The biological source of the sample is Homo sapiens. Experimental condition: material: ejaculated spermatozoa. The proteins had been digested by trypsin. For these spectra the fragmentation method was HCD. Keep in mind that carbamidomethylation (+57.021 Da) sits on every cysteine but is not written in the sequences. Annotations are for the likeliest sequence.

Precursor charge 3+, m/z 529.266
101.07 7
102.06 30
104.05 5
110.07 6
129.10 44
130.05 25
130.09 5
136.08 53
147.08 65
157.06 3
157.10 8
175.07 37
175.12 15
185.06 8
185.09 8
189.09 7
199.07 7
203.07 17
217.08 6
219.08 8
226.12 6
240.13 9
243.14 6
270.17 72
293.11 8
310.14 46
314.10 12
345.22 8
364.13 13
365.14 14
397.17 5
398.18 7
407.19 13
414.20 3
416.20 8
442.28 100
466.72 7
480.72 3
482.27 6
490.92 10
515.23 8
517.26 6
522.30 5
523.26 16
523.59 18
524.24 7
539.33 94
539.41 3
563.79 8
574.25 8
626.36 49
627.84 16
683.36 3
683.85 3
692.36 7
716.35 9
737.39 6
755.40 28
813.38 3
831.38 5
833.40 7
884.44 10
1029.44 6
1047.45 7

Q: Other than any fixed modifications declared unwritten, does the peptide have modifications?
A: Yes, modified as follows: deamidation on Q8.

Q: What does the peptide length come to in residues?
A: Number of residues: 14.

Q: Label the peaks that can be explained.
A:
y(1)	175.12
y(3)	345.22
y(4)	442.28
y(5)	539.33
y(5)^2	270.17
y(6)	626.36
y(7)	755.40
y(8)	884.44
y(10)^2	563.79
y(11)^2	627.84
y(12)^2	692.36
y(13)^3	490.92
b(2)	203.07
b(5)	574.25
b(7)	831.38
b(7)^2	416.20
b(8)^2	480.72
b(9)	1047.45
b(9)^2	524.24
y(5)-NH3	522.30
y(7)-H2O	737.39
y(12)-H2O^2	683.36
y(12)-NH3^2	683.85
b(2)-H2O	185.06
b(3)-H2O	314.10
b(7)-H2O	813.38
b(7)-H2O^2	407.19
b(9)-H2O	1029.44
b(9)-H2O^2	515.23
a(2)	175.07
prec-H2O^3	523.26
prec-NH3^3	523.59
internal SP-CO	157.10
internal SP	185.09
internal SE-CO	189.09
internal SE-H2O	199.07
internal SE	217.08
internal KN	243.14
imm. E	102.06

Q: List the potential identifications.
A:
#1 DSEKNKEQ[+0.9840]SPPGLR (very high, 99%)